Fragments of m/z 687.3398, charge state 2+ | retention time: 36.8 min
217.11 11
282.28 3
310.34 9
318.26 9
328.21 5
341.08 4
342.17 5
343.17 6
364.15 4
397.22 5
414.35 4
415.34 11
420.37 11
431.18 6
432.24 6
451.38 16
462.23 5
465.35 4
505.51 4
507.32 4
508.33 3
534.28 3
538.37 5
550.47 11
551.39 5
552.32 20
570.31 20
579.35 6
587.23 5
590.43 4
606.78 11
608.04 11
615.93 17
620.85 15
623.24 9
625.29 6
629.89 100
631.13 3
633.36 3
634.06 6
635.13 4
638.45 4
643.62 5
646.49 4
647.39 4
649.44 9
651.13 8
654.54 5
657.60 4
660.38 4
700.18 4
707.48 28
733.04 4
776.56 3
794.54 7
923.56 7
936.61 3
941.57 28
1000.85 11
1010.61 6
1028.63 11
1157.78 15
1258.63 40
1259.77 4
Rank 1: [iTRAQ8plex]-DSTVSFSETP
P(correct): 99%
PTMs: an iTRAQ 8-plex tag on the N-terminus
Theoretical neutral mass: 1372.6665 Da
Share of listed intensity explained: 34%
Cleavages seen: 8 of 9
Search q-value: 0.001
Observed mass: 1372.665 Da
Stretches of unproven order: T3-V4
Fragment matches:
- 217.11: y2+
- 420.37: b1+
- 507.32: b2+
- 707.48: b4+
- 794.54: b5+
- 941.57: b6+
- 1028.63: b7+
- 1157.78: b8+
- 1258.63: b9+
- 328.21: y3-H2O+
- 415.34: y4-H2O+
- 649.44: y6-H2O+
- 936.61: y9-H2O+
- 590.43: b3-H2O+
- 776.56: b5-H2O+
- 923.56: b6-H2O+
- 1010.61: b7-H2O+
- 1259.77: b9+ isotope

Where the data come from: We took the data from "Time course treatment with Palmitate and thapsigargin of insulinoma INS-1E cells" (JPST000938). Taxonomy: Rattus rattus. Experimental condition: material: INS-1E insulinoma cells; strain: INS-1E. Digestion protease: trypsin. Instrument: LTQ Orbitrap Velos (fragmentation by CID). Fragments were measured at unit resolution, so match them within 0.5 m/z.